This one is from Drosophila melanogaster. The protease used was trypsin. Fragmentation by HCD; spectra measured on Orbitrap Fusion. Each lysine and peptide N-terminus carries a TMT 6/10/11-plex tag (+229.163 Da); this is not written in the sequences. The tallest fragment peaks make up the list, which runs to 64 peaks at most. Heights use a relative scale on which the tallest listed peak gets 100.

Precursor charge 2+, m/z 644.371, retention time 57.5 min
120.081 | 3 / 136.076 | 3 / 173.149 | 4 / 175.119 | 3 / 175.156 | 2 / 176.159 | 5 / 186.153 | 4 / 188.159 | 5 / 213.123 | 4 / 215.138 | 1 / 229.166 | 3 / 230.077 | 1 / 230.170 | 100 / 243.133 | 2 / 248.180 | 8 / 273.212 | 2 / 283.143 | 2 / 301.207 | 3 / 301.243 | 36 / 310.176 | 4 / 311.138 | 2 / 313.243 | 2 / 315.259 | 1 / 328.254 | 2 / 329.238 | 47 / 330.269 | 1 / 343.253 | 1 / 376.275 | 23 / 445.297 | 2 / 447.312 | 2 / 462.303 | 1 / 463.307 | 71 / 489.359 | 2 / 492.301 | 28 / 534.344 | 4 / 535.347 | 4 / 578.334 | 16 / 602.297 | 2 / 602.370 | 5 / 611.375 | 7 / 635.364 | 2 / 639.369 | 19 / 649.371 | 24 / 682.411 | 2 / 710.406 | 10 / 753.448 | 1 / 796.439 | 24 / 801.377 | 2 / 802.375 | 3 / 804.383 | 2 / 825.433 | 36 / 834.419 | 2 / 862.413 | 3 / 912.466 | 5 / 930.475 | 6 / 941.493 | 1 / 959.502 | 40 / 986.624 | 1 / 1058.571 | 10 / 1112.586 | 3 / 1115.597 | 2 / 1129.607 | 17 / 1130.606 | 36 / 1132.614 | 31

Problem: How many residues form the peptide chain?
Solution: It has 7 residues.

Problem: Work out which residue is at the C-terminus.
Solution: Lysine (K)

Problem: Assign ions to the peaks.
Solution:
imm F 120.081
imm Y 136.076
cleaved tag 230.170
internal YF-28 283.143
a1 301.243
internal YF 311.138
b1 329.238
y1 376.275
y2-18 445.297
y2 463.307
b2 492.301
y3 578.334
a3 611.375
p-18(2+) 635.364
b3 639.369
y4 649.371
a4 682.411
b4 710.406
y5 796.439
b5 825.433
b6 912.466
y6-18 941.493
y6 959.502

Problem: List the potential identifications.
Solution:
  VYFADSK | confident

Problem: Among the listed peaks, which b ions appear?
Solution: b1, b2, b3, b4, b5 and b6.

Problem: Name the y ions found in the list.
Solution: y1, y2, y3, y4, y5 and y6.

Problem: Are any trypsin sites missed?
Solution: Zero missed sites.

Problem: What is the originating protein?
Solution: Megalin, isoform A (mgl, A8JTM7), residues 1734 to 1740.